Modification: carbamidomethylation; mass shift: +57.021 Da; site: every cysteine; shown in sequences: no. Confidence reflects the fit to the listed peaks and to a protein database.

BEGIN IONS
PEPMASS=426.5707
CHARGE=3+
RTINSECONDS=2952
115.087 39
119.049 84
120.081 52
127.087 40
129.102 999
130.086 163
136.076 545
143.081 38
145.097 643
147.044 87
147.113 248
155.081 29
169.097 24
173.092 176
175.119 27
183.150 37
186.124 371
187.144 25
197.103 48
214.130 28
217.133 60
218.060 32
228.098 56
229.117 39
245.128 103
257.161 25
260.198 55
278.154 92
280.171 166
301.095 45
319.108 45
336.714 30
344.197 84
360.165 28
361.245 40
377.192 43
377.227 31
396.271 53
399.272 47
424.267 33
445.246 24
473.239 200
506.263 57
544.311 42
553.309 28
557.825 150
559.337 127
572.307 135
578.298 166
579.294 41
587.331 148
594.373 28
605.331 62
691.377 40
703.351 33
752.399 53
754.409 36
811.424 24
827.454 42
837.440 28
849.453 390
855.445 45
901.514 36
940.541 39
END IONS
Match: TAAGKPFVEVMK (confident)
Modifications: none; Calculated mass: 1276.6849 Da; Explained intensity: 52%; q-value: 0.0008; Measured neutral mass: 1276.690 Da
Peak identities: y1-18 at 129.102, a2 at 145.097, y7 at 849.453, y1 at 147.113, internal PFVE at 473.239, b2 at 173.092, y1-17 at 130.086, internal PFVEV at 572.307, y2 at 278.154, internal PFV at 344.197, y5 at 605.331, y4 at 506.263, y6 at 752.399, imm. F at 120.081, internal PFVEVM at 703.351, y3 at 377.227, b2-18 at 155.081, y10^2 at 553.309, internal AGK at 257.161
Likely also present: YGRPLLGCTIK/3 at m/z 426.57, with y2 at 260.198, y3 at 361.245, b3 at 377.192, y5 at 578.298, b5 at 587.331, y6 at 691.377, y8 at 901.514

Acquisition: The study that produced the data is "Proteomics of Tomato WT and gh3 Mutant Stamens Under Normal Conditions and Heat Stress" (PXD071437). organism=Solanum lycopersicum. For digestion, trypsin was used. Spectrometer: Q Exactive.